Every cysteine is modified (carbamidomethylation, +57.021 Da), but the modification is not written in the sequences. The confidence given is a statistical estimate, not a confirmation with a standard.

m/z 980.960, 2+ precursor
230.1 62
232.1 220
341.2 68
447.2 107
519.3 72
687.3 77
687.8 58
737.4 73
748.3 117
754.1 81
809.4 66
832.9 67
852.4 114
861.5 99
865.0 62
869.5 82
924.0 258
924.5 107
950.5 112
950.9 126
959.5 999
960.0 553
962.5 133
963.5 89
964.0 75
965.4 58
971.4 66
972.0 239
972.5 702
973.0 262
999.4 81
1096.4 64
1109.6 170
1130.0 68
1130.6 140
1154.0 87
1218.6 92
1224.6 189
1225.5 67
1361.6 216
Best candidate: [+43.0058]-ATQQQHDFTLTQTADGR [fair]
Matched peaks:
- 232.1: y2 +GR
- 519.3: y5 +TAD
- 748.3: y7 +TQ
- 861.5: y8 +L
- 962.5: y9 +T
- 1109.6: y10 +F
- 1224.6: y11 +D
- 1361.6: y12 +H
- 809.4: y14^2 +QQ
- 924.0: y16^2 +TQ
- 737.4: b6
- 852.4: b7 +D
- 999.4: b8 +F
- 971.4: a8
- 972.5: prec-H2O^2
- 963.5: y9 iso1
- 1225.5: y11 iso1

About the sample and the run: The sample comes from Homo sapiens. The sample was digested using trypsin. Acquisition details: instrument Orbitrap Fusion Lumos, fragmentation HCD. Fragment m/z values are accurate only to about 0.5.